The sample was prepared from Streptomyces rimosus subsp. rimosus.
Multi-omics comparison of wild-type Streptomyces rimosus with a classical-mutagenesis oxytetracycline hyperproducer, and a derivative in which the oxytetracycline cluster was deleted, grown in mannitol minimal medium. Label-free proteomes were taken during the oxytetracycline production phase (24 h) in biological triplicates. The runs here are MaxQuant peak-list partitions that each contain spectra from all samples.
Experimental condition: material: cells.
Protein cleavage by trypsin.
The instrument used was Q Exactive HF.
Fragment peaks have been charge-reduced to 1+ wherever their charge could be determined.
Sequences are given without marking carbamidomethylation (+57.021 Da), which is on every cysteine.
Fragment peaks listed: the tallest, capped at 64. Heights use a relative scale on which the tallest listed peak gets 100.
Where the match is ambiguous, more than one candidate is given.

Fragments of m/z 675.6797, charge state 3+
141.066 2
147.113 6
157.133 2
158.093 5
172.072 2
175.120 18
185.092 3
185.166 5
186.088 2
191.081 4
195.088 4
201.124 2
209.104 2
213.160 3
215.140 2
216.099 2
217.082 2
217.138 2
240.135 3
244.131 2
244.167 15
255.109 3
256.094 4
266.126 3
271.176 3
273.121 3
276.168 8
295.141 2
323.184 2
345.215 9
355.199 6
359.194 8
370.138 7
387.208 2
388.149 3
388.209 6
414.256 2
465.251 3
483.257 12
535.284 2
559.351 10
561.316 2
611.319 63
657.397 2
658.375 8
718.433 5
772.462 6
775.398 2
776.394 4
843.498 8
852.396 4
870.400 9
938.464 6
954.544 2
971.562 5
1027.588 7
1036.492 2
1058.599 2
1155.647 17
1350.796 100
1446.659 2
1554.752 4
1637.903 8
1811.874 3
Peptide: GGGTDPEKQPSQANVTITPK (0.99)
Formula: C85H141N25O32
Mass error: -0.1 ppm
Share of listed intensity explained: 31%
Cleavages seen: 12 of 19
From protein: L,D-transpeptidase LppS (lppS3, A0ABY3YXU9)
Location: 24-43
Residues the ladder does not order: P6-Q9, N14-V15, T16-I17
Peak annotations: y1 +K at 147.113, y2 +P at 244.167, y3 +T at 345.215, y5 +TI at 559.351, y7 +NV at 772.462, y8 +A at 843.498, y9 +Q at 971.562, y10 +S at 1058.599, y11 +P at 1155.647, y15 at 1637.903, b3 +GGG at 172.072, b4 +T at 273.121, b5 +D at 388.149, b9 at 870.400, y5-H2O++ at 271.176, y9-NH3 at 954.544, b4-H2O at 255.109, b5-H2O at 370.138, b9-H2O at 852.396, b11-H2O at 1036.492, internal GGT at 216.099, internal PEK at 355.199, internal PEKQ at 483.257